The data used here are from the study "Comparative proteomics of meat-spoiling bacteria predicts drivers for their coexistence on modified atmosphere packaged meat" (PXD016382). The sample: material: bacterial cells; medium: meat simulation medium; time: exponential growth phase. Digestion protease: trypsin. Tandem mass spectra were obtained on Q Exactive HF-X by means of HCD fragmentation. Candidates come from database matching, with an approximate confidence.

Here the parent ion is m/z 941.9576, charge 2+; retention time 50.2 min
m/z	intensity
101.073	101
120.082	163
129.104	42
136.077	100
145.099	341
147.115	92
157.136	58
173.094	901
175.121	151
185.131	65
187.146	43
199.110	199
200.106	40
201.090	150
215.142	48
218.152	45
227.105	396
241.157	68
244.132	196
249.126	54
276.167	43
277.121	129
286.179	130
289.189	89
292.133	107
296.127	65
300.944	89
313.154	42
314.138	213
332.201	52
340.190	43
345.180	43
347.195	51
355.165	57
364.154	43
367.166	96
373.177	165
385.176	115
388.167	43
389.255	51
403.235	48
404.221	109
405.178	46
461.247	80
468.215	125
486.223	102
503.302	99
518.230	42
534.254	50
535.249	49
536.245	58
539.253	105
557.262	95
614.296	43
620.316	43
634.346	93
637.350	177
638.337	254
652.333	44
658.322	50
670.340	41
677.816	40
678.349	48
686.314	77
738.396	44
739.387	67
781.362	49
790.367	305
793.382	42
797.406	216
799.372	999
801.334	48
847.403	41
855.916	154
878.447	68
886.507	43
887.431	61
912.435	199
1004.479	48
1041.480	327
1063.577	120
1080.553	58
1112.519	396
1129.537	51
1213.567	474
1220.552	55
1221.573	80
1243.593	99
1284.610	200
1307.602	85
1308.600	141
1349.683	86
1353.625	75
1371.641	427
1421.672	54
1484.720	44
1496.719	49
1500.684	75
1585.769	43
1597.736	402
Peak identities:
- 175.121: y1 +R
- 389.255: y3 +TI
- 503.302: y4 +N
- 634.346: y5 +M
- 797.406: y6 +Y
- 912.435: y7 +D
- 1041.480: y8 +E
- 1112.519: y9 +A
- 1213.567: y10 +T
- 1284.610: y11 +A
- 1371.641: y12 +S
- 1500.684: y13 +E
- 1597.736: y14 +P
- 799.372: y14^2
- 855.916: y15^2 +L
- 173.094: b2 +TA
- 286.179: b3 +L
- 1353.625: y12-H2O
- 677.816: y12-NH3^2
- 790.367: y14-H2O^2
- 847.403: y15-NH3^2
- 652.333: b7-H2O
- 145.099: a2
- 157.136: internal AL-CO
- 185.131: internal AL
- 187.146: internal TI-CO
- 199.110: internal PE-CO
- 201.090: internal AE
- 215.142: internal TI
- 227.105: internal PE
- 244.132: internal ATA
- 296.127: internal PES-H2O
- 314.138: internal PES
- 340.190: internal LPE
- 373.177: internal ATAE
- 385.176: internal PESA
- 486.223: internal PESAT
- 557.262: internal PESATA
- 136.077: immonium Y
Ranking: {"TALPESATAEDYMNTIR": "99%"}
Precursor mass error: +12.1 ppm | Bonds covered: 14 of 16 | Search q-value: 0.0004 | Observed mass: 1881.901 Da | Specificity: one end was not made by the enzyme | Order taken from the database: T1-A2, T15-I16